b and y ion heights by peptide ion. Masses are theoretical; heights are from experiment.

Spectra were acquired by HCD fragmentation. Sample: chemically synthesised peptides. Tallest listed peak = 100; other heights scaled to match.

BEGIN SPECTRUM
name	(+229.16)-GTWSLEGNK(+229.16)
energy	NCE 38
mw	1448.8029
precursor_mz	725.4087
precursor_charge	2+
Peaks
ion 287.1917: 37 (b(1)+)
ion 376.2757: 51 (y(1)+)
ion 388.2393: 67 (b(2)+)
ion 490.3187: 19 (y(2)+)
ion 547.3401: 100 (y(3)+)
ion 574.3187: 43 (b(3)+)
ion 661.3507: 67 (b(4)+)
ion 676.3827: 55 (y(4)+)
ion 774.4348: 36 (b(5)+)
ion 789.4668: 31 (y(5)+)
ion 876.4988: 50 (y(6)+)
ion 903.4774: 51 (b(6)+)
ion 960.4988: 14 (b(7)+)
ion 1062.5781: 21 (y(7)+)
ion 1074.5417: 18 (b(8)+)
ion 1163.6259: 9 (y(8)+)
END SPECTRUM

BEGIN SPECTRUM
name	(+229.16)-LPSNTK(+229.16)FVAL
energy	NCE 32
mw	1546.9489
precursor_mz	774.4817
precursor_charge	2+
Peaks
ion 343.2543: 100 (b(1)+)
ion 440.3070: 1 (b(2)+)
ion 527.3391: 1 (b(3)+)
ion 550.3474: 11 (b(6)++)
ion 603.3582: 10 (y(9)++)
ion 623.8817: 23 (b(7)++)
ion 641.3820: 2 (b(4)+)
ion 673.4158: 48 (b(8)++)
ion 708.9344: 38 (b(9)++)
ion 742.4297: 2 (b(5)+)
ion 806.5338: 3 (y(5)+)
ion 907.5814: 2 (y(6)+)
ion 1021.6243: 1 (y(7)+)
ion 1108.6564: 2 (y(8)+)
ion 1205.7091: 47 (y(9)+)
END SPECTRUM

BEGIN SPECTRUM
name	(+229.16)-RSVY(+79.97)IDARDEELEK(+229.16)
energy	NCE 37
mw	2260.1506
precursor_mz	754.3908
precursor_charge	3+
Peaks
ion 376.2757: 9 (y(1)+)
ion 386.2713: 7 (b(1)+)
ion 408.2043: 2 (b(4)++)
ion 505.3183: 6 (y(2)+)
ion 522.2598: 4 (b(6)++)
ion 572.3718: 1 (b(3)+)
ion 574.3115: 2 (y(7)++)
ion 609.8300: 100 (y(8)++)
ion 618.4024: 7 (y(3)+)
ion 635.8290: 2 (b(8)++)
ion 667.3435: 1 (y(9)++)
ion 693.3424: 3 (b(9)++)
ion 747.4450: 5 (y(4)+)
ion 757.8637: 1 (b(10)++)
ion 815.4014: 1 (b(4)+)
ion 822.3850: 2 (b(11)++)
ion 876.4876: 4 (y(5)+)
ion 894.9346: 2 (y(12)++)
ion 928.4855: 1 (b(5)+)
ion 938.4506: 5 (y(13)++)
ion 943.4484: 1 (b(13)++)
ion 991.5145: 4 (y(6)+)
ion 1043.5125: 20 (b(6)+)
END SPECTRUM

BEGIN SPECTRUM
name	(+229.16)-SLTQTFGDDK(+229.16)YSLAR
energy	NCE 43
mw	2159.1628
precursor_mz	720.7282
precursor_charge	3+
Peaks
ion 175.1190: 100 (y(1)+)
ion 246.1561: 16 (y(2)+)
ion 317.2022: 90 (b(1)+)
ion 359.2401: 10 (y(3)+)
ion 430.2863: 63 (b(2)+)
ion 446.2722: 21 (y(4)+)
ion 483.8003: 44 (y(6)++)
ion 531.3340: 54 (b(3)+)
ion 541.3138: 31 (y(7)++)
ion 598.8273: 3 (y(8)++)
ion 609.3355: 15 (y(5)+)
ion 627.3380: 5 (y(9)++)
ion 659.3926: 44 (b(4)+)
ion 700.8722: 5 (y(10)++)
ion 751.3961: 6 (y(11)++)
ion 760.4402: 25 (b(5)+)
ion 776.4246: 6 (b(10)++)
ion 857.9562: 3 (b(11)++)
ion 865.9492: 8 (y(13)++)
ion 901.4723: 4 (b(12)++)
ion 907.5087: 10 (b(6)+)
ion 922.4912: 2 (y(14)++)
ion 964.5301: 4 (b(7)+)
ion 966.5934: 12 (y(6)+)
ion 993.5328: 5 (b(14)++)
ion 1079.5570: 10 (b(8)+)
ion 1081.6204: 7 (y(7)+)
ion 1194.5840: 11 (b(9)+)
ion 1253.6687: 8 (y(9)+)
ion 1400.7372: 4 (y(10)+)
ion 1501.7848: 4 (y(11)+)
END SPECTRUM

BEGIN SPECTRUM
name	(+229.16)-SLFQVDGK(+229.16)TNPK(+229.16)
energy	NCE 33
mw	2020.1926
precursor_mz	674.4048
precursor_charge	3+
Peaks
ion 317.2022: 14 (b(1)+)
ion 376.2757: 14 (y(1)+)
ion 430.2863: 12 (b(2)+)
ion 473.3285: 25 (y(2)+)
ion 551.8528: 100 (y(6)++)
ion 577.3547: 9 (b(3)+)
ion 587.3714: 5 (y(3)+)
ion 609.3663: 6 (y(7)++)
ion 658.9006: 7 (y(8)++)
ion 667.3976: 12 (b(8)++)
ion 688.4191: 10 (y(4)+)
ion 705.4133: 10 (b(4)+)
ion 717.9215: 6 (b(9)++)
ion 722.9298: 6 (y(9)++)
ion 774.9429: 18 (b(10)++)
ion 796.4641: 10 (y(10)++)
ion 804.4817: 4 (b(5)+)
ion 853.0061: 4 (y(11)++)
ion 919.5087: 34 (b(6)+)
ion 1217.7255: 3 (y(7)+)
END SPECTRUM

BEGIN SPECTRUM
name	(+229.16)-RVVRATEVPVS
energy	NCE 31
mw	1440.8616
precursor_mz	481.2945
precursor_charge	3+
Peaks
ion 106.0499: 18 (y(1)+)
ion 302.1711: 8 (y(3)+)
ion 521.3220: 37 (b(7)++)
ion 570.8561: 100 (b(8)++)
ion 619.3826: 4 (b(9)++)
ion 668.9167: 20 (b(10)++)
END SPECTRUM

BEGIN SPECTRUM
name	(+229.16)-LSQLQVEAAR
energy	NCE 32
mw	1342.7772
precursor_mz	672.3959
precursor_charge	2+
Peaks
ion 175.1190: 64 (y(1)+)
ion 246.1561: 4 (y(2)+)
ion 317.1932: 56 (y(3)+)
ion 343.2543: 48 (b(1)+)
ion 430.2863: 21 (b(2)+)
ion 446.2358: 8 (y(4)+)
ion 545.3042: 10 (y(5)+)
ion 558.3448: 46 (b(3)+)
ion 671.4290: 32 (b(4)+)
ion 786.4468: 22 (y(7)+)
ion 799.4875: 70 (b(5)+)
ion 898.5559: 31 (b(6)+)
ion 914.5054: 21 (y(8)+)
ion 1001.5374: 100 (y(9)+)
ion 1027.5985: 52 (b(7)+)
ion 1098.6356: 27 (b(8)+)
ion 1169.6727: 26 (b(9)+)
END SPECTRUM

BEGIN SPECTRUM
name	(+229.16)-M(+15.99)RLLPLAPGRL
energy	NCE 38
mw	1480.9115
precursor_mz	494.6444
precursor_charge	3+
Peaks
ion 132.1019: 12 (y(1)+)
ion 221.6423: 20 (y(4)++)
ion 257.1608: 3 (y(5)++)
ion 267.1570: 21 (b(2)++)
ion 288.2030: 3 (y(2)+)
ion 323.6990: 9 (b(3)++)
ion 345.2245: 7 (y(3)+)
ion 362.2292: 34 (y(7)++)
ion 377.2056: 2 (b(1)+)
ion 380.2411: 13 (b(4)++)
ion 418.7713: 1 (y(8)++)
ion 428.7675: 6 (b(5)++)
ion 442.2773: 100 (y(4)+)
ion 485.3095: 17 (b(6)++)
ion 513.3143: 92 (y(5)+)
ion 520.8280: 20 (b(7)++)
ion 553.3638: 43 (y(10)++)
ion 597.8652: 5 (b(9)++)
ion 626.3984: 35 (y(6)+)
ion 646.3908: 4 (b(3)+)
ion 723.4512: 99 (y(7)+)
ion 759.4749: 2 (b(4)+)
ion 836.5353: 15 (y(8)+)
ion 949.6193: 8 (y(9)+)
END SPECTRUM

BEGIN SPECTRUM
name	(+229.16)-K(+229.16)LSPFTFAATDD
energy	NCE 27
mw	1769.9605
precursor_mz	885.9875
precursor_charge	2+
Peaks
ion 249.0717: 8 (y(2)+)
ion 350.1194: 9 (y(3)+)
ion 421.1565: 5 (y(4)+)
ion 492.1936: 4 (y(5)+)
ion 566.8602: 28 (b(6)++)
ion 587.4281: 6 (b(1)+)
ion 639.2620: 3 (y(6)+)
ion 640.3943: 46 (b(7)++)
ion 675.9129: 100 (b(8)++)
ion 700.5121: 5 (b(2)+)
ion 711.4315: 87 (b(9)++)
ion 740.3098: 1 (y(7)+)
ion 761.9553: 31 (b(10)++)
ion 787.5442: 11 (b(3)+)
ion 819.4688: 36 (b(11)++)
ion 984.4309: 2 (y(9)+)
ion 1031.6654: 4 (b(5)+)
ion 1132.7130: 4 (b(6)+)
ion 1279.7815: 4 (b(7)+)
ion 1350.8186: 4 (b(8)+)
ion 1421.8557: 3 (b(9)+)
END SPECTRUM

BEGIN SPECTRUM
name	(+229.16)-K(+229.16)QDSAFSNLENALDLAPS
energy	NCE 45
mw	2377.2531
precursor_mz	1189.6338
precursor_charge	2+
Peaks
ion 203.1026: 100 (y(2)+)
ion 274.1397: 5 (y(3)+)
ion 587.4281: 39 (b(1)+)
ion 715.4867: 11 (b(2)+)
ion 725.4088: 11 (b(9)++)
ion 789.9301: 7 (b(10)++)
ion 830.5136: 47 (b(3)+)
ion 846.9515: 4 (b(11)++)
ion 917.5457: 16 (b(4)+)
ion 988.5828: 16 (b(5)+)
ion 1135.6511: 9 (b(6)+)
ion 1222.6832: 4 (b(7)+)
ion 1336.7262: 5 (b(8)+)
END SPECTRUM

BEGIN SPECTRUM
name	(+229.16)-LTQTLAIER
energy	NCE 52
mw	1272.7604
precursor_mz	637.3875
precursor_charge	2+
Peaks
ion 175.1190: 100 (y(1)+)
ion 304.1616: 12 (y(2)+)
ion 343.2543: 55 (b(1)+)
ion 417.2456: 7 (y(3)+)
ion 444.3019: 34 (b(2)+)
ion 488.2827: 6 (y(4)+)
ion 572.3605: 47 (b(3)+)
ion 601.3668: 6 (y(5)+)
ion 673.4082: 38 (b(4)+)
ion 702.4145: 8 (y(6)+)
ion 786.4922: 7 (b(5)+)
END SPECTRUM

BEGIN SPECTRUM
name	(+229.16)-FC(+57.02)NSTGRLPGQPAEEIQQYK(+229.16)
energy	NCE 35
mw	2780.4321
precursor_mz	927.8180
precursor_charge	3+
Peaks
ion 376.2757: 100 (y(1)+)
ion 377.2386: 17 (b(1)+)
ion 526.7609: 42 (b(7)++)
ion 537.2693: 17 (b(2)+)
ion 539.3391: 50 (y(2)+)
ion 651.3122: 8 (b(3)+)
ion 667.3976: 42 (y(3)+)
ion 724.3693: 33 (b(11)++)
ion 738.3442: 8 (b(4)+)
ion 772.8957: 8 (b(12)++)
ion 795.4562: 42 (y(4)+)
ion 808.4142: 17 (b(13)++)
ion 808.9277: 17 (y(12)++)
ion 839.3919: 8 (b(5)+)
ion 872.9355: 25 (b(14)++)
ion 908.5403: 33 (y(5)+)
ion 937.4568: 50 (b(15)++)
ion 972.0310: 8 (y(15)++)
ion 993.9989: 17 (b(16)++)
ion 1037.5829: 25 (y(6)+)
ion 1058.0282: 25 (b(17)++)
ion 1122.0575: 17 (b(18)++)
ion 1165.5985: 8 (b(8)+)
ion 1166.6255: 25 (y(7)+)
ion 1203.1077: 8 (y(19)++)
ion 1203.5891: 33 (b(19)++)
ion 1334.7153: 33 (y(9)+)
ion 1447.7313: 17 (b(11)+)
ion 1616.8481: 8 (y(12)+)
END SPECTRUM